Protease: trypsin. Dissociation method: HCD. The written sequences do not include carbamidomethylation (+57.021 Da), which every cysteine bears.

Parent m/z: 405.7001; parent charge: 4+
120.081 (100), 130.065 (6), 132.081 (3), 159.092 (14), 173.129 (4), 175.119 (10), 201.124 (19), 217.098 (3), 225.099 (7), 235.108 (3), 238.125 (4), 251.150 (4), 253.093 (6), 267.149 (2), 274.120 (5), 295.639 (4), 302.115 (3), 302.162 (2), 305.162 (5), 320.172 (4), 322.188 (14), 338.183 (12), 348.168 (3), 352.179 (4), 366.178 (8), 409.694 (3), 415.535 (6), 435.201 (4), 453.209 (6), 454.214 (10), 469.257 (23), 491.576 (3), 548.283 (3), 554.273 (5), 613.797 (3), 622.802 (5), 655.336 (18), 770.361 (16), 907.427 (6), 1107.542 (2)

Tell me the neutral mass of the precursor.
M = (m/z − 1.00728) × 4 = 1618.771 Da.

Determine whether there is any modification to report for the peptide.
No, there is none to report.

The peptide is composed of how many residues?
The peptide has 12 residues.

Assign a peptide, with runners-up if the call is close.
{"FDLHSIHDWFFR": "very strong"}

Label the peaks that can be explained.
175.119: y1; 322.188: y2; 469.257: y3; 655.336: y4; 770.361: y5; 907.427: y6; 454.214: y6 2+; 1107.542: y8; 554.273: y8 2+; 622.802: y9 2+; 415.535: y9 3+; 491.576: y11 3+; 305.162: y2-NH3; 613.797: y9-H2O 2+; 235.108: a2; 173.129: int(SI-CO); 201.124: int(SI); 225.099: int(HS); 251.150: int(LH); 253.093: int(HD); 274.120: int(DW-CO); 302.115: int(DW); 320.172: int(LHS-H2O); 338.183: int(LHS); 366.178: int(DLH); 453.209: int(DLHS); 120.081: immonium F; 159.092: immonium W

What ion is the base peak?
m/z 120.081 is assigned as immonium F, that is, the immonium ion of phenylalanine.